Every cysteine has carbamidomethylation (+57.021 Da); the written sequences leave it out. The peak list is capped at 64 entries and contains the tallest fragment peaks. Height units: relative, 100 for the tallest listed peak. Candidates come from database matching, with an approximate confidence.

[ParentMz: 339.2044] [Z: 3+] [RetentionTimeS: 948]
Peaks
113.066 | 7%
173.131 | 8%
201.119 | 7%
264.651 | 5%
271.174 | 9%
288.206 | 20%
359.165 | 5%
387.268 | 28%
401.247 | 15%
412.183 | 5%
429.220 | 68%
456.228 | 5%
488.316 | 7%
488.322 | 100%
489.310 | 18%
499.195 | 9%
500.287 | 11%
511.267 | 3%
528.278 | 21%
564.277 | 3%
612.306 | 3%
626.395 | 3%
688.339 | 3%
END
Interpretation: RSQGVTVLR (0.99)
Modified residues: none; Source protein: Alpha-methylacyl-CoA racemase (Amacr, O09174); Location: 58-66; Species: Mus musculus; Order taken from the database: R1-G4, L8-R9
Fragment assignments: 264.65 (b(5) 2+); 271.17 (y(2)-NH3); 288.21 (y(2)); 387.27 (y(3)); 429.22 (b(4)); 488.32 (y(4)); 511.27 (b(5)-NH3); 528.28 (b(5)); 612.31 (b(6)-NH3); 626.40 (y(6)-H2O)

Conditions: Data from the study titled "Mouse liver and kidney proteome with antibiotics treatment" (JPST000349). Biological source: Mus musculus. enzyme=trypsin. Which instrument? TripleTOF 5600.